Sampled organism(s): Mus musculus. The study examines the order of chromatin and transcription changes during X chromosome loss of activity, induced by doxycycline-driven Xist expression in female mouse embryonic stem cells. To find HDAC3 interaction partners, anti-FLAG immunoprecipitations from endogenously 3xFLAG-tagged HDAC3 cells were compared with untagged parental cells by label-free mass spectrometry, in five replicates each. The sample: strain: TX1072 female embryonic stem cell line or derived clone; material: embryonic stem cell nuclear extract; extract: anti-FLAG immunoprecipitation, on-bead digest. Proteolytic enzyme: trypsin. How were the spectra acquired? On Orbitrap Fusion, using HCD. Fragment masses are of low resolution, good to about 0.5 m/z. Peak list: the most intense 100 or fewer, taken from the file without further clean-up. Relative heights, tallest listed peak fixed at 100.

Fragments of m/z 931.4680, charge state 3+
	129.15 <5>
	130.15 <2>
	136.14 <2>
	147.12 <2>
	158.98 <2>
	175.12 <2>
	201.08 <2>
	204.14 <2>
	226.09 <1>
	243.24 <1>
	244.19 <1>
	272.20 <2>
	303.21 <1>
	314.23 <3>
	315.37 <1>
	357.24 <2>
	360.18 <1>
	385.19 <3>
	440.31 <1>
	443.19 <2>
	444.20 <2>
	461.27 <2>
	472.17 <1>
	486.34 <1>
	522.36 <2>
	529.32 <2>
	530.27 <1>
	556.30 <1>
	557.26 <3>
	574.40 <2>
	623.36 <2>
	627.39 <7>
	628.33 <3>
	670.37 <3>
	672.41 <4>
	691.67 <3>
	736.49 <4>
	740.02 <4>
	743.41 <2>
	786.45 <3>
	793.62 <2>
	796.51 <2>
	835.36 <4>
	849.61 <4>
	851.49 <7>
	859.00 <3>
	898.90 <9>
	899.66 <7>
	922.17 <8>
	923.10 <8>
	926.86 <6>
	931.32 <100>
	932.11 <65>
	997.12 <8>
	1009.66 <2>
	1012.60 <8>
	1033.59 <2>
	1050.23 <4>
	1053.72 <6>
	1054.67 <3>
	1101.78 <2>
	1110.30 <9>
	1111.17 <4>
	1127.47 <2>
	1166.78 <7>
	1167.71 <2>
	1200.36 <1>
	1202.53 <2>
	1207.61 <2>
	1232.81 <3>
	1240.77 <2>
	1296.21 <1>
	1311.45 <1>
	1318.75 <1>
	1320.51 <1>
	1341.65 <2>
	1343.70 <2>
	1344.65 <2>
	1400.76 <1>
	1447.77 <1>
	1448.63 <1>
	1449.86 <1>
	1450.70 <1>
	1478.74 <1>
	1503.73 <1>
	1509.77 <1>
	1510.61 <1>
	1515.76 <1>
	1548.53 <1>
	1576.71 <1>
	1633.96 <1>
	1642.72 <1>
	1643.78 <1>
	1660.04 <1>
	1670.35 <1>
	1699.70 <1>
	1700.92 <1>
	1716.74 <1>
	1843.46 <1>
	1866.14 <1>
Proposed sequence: AGSNMLLIGVHGPTTPCEEVSMKHVGK, probability 99%
PTMs: none | Elemental formula: C119H198N34O37S3 | Calculated mass: 2791.3819 Da | Share of listed intensity explained: 15% | Cleavages seen: 12 of 26 | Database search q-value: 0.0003 | Source protein: Filamin-B (Flnb, Q80X90) | Protein positions: 2540-2566 | Species: Mus musculus | Neutral mass: 2791.382 Da
Marked peaks:
y1 147.12
y2 204.14
y3 303.21
y4 440.31
b5-NH3 444.20
b5 461.27
b6-H2O 556.30
b6-NH3 557.26
b6 574.40
b7-NH3 670.37
y12(2+) 672.41
y7 786.45
y19(2+) 997.12
y20(2+) 1053.72
y21(2+) 1110.30
y22(2+) 1166.78
y12 1343.70
y12+i 1344.65
y15 1642.72
y15+i 1643.78
y16 1699.70